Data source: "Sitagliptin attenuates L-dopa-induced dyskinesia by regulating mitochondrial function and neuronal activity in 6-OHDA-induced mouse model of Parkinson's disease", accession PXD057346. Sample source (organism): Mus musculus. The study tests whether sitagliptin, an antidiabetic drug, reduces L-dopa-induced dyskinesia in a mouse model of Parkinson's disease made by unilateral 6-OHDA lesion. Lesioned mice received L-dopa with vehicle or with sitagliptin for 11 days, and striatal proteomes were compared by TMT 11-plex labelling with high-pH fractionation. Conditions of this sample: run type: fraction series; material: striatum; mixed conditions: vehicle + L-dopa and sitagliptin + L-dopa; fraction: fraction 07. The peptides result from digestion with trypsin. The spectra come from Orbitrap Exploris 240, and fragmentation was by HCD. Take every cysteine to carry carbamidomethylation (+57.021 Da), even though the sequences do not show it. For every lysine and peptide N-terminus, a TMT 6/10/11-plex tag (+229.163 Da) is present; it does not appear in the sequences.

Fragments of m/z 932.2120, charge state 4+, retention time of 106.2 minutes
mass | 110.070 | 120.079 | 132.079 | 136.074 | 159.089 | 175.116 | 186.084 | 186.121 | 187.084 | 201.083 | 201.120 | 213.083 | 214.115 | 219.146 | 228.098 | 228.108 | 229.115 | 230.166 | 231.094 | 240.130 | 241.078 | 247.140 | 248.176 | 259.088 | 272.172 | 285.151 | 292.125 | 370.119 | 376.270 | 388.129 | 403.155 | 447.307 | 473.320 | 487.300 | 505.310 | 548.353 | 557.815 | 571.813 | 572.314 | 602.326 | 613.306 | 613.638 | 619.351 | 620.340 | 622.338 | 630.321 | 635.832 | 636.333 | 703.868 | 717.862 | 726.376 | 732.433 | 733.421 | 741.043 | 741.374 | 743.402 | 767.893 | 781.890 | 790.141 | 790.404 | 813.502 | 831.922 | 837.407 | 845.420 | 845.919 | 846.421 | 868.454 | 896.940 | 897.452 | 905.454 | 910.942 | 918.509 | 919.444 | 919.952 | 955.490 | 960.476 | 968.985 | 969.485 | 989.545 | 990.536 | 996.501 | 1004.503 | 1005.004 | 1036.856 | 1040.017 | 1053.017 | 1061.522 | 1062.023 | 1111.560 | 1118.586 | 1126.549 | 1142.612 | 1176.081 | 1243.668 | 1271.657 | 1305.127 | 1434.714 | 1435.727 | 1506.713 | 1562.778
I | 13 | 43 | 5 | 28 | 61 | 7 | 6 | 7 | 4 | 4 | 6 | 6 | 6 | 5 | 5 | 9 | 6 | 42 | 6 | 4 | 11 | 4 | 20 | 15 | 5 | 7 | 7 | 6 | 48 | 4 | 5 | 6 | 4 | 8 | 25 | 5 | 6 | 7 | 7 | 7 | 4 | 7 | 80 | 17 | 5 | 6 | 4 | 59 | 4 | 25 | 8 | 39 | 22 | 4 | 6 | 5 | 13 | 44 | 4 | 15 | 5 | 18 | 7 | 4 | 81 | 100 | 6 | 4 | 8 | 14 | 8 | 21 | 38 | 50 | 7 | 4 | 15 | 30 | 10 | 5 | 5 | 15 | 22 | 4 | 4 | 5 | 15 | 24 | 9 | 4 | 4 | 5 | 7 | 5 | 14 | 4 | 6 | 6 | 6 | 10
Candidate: GQRLEESLEYQQFVANVEEEEAWINEK
Confidence: 99%
Not ruled out: -
Calculated monoisotopic mass: 3724.8626 Da
Explained intensity: 77%
Cleavages seen: 16 of 26
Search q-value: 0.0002
Species: Mus musculus
Residues the ladder does not order: G1-L8, V17-E20
Peak labels:
- imm(F), 120.079
- imm(Y), 136.074
- imm(W), 159.089
- int. AN, 186.084
- int. NV-CO, 186.121
- int. EA, 201.083
- int. SL, 201.120
- int. NV, 214.115
- int. FV-CO, 219.146
- int. VE, 229.115
- whole tag, 230.166
- int. EE-CO, 231.094
- int. EE-H2O, 241.078
- int. FV, 247.140
- int. EE, 259.088
- int. VAN, 285.151
- int. YQ, 292.125
- int. EEE-H2O, 370.119
- y1, 376.270
- int. EEE, 388.129
- y2-H2O, 487.300
- y2, 505.310
- b8++, 571.813
- b8++ 13C, 572.314
- y3-NH3, 602.326
- y3, 619.351
- b9++, 636.333
- b10++, 717.862
- y4, 732.433
- b11++, 781.890
- b12-NH3++, 837.407
- b12++, 845.919
- b12++ 13C, 846.421
- b13-NH3++, 910.942
- y5, 918.509
- b13++, 919.444
- b13++ 13C, 919.952
- b14-NH3++, 960.476
- b14++, 968.985
- b14++ 13C, 969.485
- y6, 989.545
- b15++, 1004.503
- b15++ 13C, 1005.004
- b16-NH3++, 1053.017
- b16++, 1061.522
- b16++ 13C, 1062.023
- y7, 1118.586
- b8, 1142.612
- a9, 1243.668
- b9, 1271.657
- b10, 1434.714
- b10 13C, 1435.727
- b11, 1562.778